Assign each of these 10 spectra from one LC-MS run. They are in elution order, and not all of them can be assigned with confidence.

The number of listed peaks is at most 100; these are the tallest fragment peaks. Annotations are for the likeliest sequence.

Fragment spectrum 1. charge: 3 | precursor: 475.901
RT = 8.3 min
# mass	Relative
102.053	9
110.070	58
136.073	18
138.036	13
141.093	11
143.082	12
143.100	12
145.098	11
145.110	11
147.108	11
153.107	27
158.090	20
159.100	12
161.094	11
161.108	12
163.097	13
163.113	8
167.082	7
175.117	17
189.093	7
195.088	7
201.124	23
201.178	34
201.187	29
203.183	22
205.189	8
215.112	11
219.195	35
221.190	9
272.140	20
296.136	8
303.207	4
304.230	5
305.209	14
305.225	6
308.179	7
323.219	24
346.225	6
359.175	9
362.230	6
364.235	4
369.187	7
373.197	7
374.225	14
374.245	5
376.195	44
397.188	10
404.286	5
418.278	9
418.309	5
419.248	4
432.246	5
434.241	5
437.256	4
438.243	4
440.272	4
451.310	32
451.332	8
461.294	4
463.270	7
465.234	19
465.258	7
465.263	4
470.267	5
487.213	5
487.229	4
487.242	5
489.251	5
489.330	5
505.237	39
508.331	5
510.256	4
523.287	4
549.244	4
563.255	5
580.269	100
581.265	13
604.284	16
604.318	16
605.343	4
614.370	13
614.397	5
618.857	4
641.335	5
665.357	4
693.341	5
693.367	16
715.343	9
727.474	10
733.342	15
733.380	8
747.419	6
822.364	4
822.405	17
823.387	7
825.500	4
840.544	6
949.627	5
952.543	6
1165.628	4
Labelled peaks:
175.117 → y_1
376.195 → y_4
505.237 → y_5
733.342 → y_7
580.269 → b_2
693.367 → b_3
822.405 → b_4
158.090 → y_1-NH3
215.112 → y_2-NH3
272.140 → y_3-NH3
487.229 → y_5-H2O
715.343 → y_7-H2O
437.256 → a_1
665.357 → a_3
Hits: {"(itraq8)-C(cam)DLEVESGGR": "highly likely"}
Monoisotopic mass: 1424.6872 Da
From protein: Conglutin-7 (Q6PSU2)

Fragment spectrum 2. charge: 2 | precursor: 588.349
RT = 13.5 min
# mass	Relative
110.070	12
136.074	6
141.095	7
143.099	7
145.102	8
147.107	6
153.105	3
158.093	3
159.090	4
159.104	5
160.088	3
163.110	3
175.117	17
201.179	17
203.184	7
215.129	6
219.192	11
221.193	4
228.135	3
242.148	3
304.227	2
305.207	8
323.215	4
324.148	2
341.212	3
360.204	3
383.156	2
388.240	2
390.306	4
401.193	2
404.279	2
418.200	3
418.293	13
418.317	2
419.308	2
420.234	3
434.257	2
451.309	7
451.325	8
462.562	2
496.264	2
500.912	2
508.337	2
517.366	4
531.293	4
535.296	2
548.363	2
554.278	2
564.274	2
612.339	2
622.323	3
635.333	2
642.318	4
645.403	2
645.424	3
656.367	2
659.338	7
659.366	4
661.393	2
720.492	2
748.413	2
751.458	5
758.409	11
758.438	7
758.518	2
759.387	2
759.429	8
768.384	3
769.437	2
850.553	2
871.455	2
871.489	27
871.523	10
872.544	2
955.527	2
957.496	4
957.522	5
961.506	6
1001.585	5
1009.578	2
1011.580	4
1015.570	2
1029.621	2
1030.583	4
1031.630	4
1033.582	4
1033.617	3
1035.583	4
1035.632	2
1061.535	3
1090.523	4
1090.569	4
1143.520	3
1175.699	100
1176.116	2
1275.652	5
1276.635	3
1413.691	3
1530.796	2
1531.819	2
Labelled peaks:
175.117 → y_1
418.200 → y_3
531.293 → y_4
659.338 → y_5
758.409 → y_6
418.293 → b_1
517.366 → b_2
645.424 → b_3
758.518 → b_4
1001.585 → b_6
158.093 → y_1-NH3
642.318 → y_5-NH3
390.306 → a_1
1175.699 → p
Hits: {"(itraq8)-IVQLQDR": "more likely than not"}

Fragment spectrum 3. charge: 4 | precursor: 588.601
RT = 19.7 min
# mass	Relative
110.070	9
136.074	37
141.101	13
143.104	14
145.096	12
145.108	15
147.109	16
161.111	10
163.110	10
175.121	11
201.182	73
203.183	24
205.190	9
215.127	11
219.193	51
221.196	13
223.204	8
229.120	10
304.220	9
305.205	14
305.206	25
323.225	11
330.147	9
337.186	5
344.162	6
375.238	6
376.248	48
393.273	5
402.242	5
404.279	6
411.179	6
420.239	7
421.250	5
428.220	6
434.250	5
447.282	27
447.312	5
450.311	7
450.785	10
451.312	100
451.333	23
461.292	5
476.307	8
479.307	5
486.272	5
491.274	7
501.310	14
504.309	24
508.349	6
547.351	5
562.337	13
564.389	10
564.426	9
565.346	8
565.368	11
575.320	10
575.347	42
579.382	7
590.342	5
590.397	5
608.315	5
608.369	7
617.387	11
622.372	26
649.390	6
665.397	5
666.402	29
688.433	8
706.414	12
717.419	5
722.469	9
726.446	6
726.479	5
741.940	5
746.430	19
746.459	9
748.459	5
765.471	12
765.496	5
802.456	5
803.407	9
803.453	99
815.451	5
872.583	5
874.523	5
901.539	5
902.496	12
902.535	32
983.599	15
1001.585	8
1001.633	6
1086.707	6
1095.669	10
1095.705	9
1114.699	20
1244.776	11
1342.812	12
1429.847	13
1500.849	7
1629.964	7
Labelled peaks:
451.312 → y_1
564.389 → y_2
722.469 → y_4
450.785 → b_2++
1001.633 → b_3
501.310 → b_3++
1114.699 → b_4
622.372 → b_5++
1342.812 → b_6
1429.847 → b_7
1500.849 → b_8
815.451 → b_9++
717.419 → y_11-H2O++
983.599 → b_3-H2O
706.414 → b_7-H2O++
741.940 → b_8-H2O++
872.583 → a_2
1086.707 → a_4
136.074 → Imm-Y
Hits: {"(itraq8)-K(itraq8)YTIEVSAEGTIK(itraq8)": "highly likely"}
Monoisotopic mass: 2350.3876 Da
Further peaks fit a co-eluting peptide: (itraq8)-AAQLDVVVTNK(itraq8), charge 3, m/z 589.36; its peaks: b_2 447.282, y_3 666.402, y_4 765.471, b_5 803.453, b_7 1001.585

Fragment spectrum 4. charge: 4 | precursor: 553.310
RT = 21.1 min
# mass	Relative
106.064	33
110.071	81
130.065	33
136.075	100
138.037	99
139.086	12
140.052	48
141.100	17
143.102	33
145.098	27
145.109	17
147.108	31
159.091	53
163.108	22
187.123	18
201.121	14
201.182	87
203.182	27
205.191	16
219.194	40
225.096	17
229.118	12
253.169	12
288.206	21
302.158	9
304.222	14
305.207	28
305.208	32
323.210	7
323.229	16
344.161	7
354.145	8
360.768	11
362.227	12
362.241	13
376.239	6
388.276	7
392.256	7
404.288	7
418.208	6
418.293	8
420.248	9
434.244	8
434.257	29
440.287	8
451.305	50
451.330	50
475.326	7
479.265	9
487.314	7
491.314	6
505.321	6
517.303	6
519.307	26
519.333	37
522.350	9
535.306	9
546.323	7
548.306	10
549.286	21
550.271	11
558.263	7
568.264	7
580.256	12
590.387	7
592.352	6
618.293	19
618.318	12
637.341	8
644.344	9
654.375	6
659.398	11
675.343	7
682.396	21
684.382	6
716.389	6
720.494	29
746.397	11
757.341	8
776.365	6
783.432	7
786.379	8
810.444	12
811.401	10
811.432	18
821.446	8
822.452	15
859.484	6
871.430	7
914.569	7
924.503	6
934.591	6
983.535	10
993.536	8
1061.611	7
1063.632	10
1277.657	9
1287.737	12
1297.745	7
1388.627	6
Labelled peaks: no ion series assigned
Hits: not identified

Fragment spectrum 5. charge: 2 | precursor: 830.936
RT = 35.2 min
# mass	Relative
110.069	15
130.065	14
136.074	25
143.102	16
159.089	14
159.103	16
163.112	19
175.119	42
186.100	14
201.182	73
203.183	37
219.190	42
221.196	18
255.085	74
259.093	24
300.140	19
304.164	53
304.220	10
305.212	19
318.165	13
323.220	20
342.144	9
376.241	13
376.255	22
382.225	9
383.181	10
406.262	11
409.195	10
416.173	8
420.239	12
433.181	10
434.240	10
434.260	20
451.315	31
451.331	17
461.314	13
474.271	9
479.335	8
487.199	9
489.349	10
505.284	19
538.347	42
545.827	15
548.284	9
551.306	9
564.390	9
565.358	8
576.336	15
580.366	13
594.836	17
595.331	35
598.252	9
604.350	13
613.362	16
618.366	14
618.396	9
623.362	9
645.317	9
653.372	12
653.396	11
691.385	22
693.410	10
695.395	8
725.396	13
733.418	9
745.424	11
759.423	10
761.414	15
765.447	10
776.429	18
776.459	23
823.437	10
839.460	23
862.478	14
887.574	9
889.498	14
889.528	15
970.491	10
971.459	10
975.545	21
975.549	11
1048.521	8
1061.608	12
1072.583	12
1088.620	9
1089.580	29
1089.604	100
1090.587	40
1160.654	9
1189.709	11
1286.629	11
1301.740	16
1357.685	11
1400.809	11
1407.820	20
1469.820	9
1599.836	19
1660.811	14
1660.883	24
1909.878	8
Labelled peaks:
175.119 → y_1
613.362 → y_5
839.460 → y_7
420.239 → y_7++
970.491 → y_8
376.255 → b_1
691.385 → b_3
1048.521 → b_6
725.396 → y_6-NH3
1660.883 → p
305.212 → whole tag
Hits: {"(itraq8)-AWEMPEPLLDR": "less likely"}

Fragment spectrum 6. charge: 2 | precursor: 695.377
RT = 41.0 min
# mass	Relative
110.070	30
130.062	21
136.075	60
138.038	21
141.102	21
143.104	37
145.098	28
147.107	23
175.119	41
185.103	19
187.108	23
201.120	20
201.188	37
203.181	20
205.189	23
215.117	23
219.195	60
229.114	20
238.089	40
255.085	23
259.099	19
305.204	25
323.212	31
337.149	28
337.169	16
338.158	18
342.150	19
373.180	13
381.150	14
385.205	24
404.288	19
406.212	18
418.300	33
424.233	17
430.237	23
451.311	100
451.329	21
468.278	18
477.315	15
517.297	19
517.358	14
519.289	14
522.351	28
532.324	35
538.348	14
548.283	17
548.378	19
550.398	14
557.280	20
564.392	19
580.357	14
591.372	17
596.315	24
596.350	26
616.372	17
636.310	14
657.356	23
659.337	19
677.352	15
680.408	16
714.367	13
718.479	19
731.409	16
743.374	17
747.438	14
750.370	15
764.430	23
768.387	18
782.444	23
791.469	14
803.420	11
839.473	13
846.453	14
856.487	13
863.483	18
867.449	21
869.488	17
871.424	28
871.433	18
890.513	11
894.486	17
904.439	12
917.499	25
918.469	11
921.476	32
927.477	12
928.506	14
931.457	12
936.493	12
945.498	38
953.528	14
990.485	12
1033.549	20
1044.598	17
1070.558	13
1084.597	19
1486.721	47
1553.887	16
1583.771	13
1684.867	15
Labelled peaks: no ion series assigned
Hits: not identified

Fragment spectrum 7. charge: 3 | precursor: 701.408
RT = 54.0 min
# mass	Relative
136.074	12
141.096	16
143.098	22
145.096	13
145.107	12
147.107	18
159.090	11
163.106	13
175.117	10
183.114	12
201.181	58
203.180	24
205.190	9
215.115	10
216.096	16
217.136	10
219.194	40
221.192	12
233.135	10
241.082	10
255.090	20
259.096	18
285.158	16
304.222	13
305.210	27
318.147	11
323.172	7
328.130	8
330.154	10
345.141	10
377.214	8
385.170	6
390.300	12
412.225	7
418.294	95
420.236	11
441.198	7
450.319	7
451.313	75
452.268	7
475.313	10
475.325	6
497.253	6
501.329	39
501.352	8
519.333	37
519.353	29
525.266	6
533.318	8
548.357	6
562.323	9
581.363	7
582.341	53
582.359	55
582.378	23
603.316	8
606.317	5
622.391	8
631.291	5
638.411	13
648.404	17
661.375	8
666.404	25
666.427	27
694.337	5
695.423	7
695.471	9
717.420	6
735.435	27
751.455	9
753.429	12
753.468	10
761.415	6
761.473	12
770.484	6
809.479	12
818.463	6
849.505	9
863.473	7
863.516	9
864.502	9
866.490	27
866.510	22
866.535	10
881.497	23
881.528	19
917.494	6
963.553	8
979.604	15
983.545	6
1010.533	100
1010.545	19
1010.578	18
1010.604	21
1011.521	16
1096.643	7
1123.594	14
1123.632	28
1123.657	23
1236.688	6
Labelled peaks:
451.313 → y_1
582.359 → y_2
809.479 → y_4
866.510 → y_5
979.604 → y_6
418.294 → b_1
519.353 → b_2
666.404 → b_3
881.497 → b_5
1010.545 → b_6
1123.632 → b_7
501.329 → b_2-H2O
648.404 → b_3-H2O
735.435 → b_4-H2O
390.300 → a_1
638.411 → a_3
285.158 → int LGN
345.141 → int SQE
305.210 → whole tag
Hits: {"(itraq8)-LTFSQELLGNIMK(itraq8)": "almost certain"}
Monoisotopic mass: 2101.2067 Da

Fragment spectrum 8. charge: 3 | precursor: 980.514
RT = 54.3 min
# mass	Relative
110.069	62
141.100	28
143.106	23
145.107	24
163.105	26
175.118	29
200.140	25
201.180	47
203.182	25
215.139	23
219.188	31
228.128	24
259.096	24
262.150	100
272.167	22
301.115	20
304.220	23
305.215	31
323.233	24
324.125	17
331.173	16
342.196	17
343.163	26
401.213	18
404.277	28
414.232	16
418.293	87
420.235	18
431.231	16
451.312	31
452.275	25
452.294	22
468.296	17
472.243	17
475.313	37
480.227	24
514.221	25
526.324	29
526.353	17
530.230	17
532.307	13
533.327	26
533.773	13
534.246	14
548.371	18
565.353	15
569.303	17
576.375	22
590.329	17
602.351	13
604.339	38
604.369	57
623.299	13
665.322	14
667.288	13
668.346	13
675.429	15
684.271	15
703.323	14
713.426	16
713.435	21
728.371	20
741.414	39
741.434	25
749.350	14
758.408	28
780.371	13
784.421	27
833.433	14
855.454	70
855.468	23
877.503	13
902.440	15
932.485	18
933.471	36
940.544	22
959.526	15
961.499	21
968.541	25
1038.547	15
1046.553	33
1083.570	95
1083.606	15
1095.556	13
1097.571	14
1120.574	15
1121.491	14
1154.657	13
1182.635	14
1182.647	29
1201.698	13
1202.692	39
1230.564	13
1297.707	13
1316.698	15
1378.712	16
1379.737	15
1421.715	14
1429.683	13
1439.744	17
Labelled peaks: no ion series assigned
Hits: no peptide assigned

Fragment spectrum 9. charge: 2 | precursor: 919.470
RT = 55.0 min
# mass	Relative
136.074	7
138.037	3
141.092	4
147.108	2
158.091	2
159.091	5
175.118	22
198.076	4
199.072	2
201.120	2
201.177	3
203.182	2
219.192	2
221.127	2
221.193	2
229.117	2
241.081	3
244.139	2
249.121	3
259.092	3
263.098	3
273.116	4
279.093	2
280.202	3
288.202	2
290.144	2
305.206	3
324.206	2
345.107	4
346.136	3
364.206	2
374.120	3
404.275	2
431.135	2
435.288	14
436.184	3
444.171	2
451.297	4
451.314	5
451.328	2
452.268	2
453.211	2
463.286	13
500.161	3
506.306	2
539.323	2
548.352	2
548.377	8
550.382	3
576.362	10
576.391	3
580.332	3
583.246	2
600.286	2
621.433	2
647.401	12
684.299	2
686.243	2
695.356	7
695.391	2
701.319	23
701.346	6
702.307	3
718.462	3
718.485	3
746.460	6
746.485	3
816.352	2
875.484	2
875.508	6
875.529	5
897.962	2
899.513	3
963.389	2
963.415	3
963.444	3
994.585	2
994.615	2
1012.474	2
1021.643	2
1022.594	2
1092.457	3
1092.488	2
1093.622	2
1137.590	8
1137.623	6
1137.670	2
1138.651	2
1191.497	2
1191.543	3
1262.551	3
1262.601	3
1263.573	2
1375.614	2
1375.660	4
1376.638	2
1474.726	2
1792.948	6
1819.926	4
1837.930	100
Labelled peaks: no ion series assigned
Hits: no peptide assigned

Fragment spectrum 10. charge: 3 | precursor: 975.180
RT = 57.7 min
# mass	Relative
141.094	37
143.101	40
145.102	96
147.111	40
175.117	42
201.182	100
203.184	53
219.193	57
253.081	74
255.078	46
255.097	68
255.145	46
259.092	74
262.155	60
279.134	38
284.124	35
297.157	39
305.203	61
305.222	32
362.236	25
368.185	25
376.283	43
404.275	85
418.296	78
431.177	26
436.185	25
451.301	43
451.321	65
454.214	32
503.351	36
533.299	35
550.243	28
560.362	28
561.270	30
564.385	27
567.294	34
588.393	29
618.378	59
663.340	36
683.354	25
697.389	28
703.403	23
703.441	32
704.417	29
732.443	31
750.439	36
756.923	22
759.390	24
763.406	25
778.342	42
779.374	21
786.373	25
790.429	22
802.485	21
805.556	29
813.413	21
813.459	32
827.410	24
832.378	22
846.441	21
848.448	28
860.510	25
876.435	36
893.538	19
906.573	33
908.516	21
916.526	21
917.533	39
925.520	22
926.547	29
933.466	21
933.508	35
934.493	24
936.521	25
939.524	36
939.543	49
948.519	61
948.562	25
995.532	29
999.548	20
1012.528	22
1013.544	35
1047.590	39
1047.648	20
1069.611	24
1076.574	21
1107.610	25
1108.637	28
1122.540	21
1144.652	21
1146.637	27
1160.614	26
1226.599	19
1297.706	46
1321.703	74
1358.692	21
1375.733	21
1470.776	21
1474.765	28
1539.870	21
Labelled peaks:
175.117 → y_1
763.406 → y_7
933.508 → y_9
1160.614 → y_11
362.236 → b_1
560.362 → b_3
732.443 → b_5
948.519 → b_7
1047.590 → b_8
1146.637 → b_9
255.145 → y_2-NH3
Hits: {"(itraq8)-GVVATTDVVEAC(cam)TGVNIAVMVGGFPR": "about even"}

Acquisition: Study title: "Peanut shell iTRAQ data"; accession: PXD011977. Sample from Arachis hypogaea. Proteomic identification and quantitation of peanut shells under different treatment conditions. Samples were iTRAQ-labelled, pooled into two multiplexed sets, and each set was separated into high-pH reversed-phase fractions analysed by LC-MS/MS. Recorded for this sample: run type: fraction series; material: shell; extract: high-pH reversed-phase peptide fraction; itraq channels: mixed treatment conditions. Digestion enzyme: trypsin. The mass spectrometer used for acquisition was TripleTOF 5600.